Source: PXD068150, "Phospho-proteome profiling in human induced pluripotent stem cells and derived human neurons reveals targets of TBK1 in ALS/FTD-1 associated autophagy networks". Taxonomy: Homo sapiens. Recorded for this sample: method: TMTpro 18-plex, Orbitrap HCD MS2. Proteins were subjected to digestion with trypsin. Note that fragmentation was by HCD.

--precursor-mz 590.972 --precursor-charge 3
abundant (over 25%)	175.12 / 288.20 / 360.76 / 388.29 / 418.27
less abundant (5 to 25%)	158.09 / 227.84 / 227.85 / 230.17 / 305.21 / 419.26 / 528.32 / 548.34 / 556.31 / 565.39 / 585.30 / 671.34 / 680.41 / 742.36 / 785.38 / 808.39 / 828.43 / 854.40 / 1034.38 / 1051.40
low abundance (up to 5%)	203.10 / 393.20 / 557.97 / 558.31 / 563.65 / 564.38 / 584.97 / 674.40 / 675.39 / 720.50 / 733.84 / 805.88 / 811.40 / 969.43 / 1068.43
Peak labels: y1-17 158.09; y1 175.12; y2 288.20; whole tag 305.21; y3^2 360.76; b4^2 393.20; y4^2 418.27; b1 419.26; a2 528.32; internal DK[TMTpro] 548.34; b2 556.31; p-18^3 584.97; p-17^3 585.30; b3 671.34; y3 720.50; b7-17^2 733.84; b7^2 742.36; b4 785.38; b6-17 1034.38; b6 1051.40
Best match: [TMTpro]-NHDNC[Trioxidation]DK[TMTpro]IR
How sure: highly likely
Modifications: a TMTpro tag on the N-terminus, trioxidation on C5 and a TMTpro tag on K7; Share of listed intensity explained: 71%; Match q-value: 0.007